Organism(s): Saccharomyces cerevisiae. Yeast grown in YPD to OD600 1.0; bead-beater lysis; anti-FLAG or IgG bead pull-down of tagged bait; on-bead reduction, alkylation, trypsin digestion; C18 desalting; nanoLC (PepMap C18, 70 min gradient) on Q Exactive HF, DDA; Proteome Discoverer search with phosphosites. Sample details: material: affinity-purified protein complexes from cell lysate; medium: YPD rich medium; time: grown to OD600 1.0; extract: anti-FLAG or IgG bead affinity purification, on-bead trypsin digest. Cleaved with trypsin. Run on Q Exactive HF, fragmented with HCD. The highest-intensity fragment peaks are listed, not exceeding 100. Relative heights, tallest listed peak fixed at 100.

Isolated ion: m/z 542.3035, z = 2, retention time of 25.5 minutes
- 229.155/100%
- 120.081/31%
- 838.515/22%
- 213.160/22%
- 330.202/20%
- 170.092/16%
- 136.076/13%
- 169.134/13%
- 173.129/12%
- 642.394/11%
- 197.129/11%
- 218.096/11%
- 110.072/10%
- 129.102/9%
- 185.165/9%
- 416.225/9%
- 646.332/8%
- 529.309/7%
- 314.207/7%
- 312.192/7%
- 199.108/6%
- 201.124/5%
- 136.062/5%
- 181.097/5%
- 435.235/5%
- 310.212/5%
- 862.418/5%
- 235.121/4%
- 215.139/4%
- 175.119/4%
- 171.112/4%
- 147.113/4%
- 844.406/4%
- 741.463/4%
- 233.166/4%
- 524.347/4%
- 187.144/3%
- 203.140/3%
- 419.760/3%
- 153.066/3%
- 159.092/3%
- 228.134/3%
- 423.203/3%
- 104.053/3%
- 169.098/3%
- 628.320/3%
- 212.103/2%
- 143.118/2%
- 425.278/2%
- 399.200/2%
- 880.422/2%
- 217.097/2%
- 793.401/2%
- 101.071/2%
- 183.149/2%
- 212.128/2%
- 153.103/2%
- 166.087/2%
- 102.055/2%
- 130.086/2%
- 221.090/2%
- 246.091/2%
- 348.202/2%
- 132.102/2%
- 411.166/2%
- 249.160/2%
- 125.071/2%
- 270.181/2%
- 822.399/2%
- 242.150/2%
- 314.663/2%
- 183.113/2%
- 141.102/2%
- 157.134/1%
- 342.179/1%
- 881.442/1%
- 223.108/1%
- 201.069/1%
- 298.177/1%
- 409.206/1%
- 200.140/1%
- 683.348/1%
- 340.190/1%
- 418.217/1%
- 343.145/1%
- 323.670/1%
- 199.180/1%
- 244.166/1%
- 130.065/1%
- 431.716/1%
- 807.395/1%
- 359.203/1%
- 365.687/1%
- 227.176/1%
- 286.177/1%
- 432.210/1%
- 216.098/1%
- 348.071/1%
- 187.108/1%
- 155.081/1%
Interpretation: NMPVLLGPSR 99%
Molecular formula: C47H82N14O13S
Theoretical neutral mass: 1082.5906 Da
Share of listed intensity explained: 15%
Bonds covered: 7 of 9
Protein match: Folic acid synthesis protein FOL1 (FOL1, P53848)
Protein positions: 757-766
Observed mass: 1082.592 Da
Peak labels:
104.053: M immonium
175.119: y1
218.096: a2
246.091: b2
342.179: y3-NH3
343.145: b3
359.203: y3
399.200: y4-NH3
416.225: y4
419.760: y8++
529.309: y5
642.394: y6
741.463: y7
838.515: y8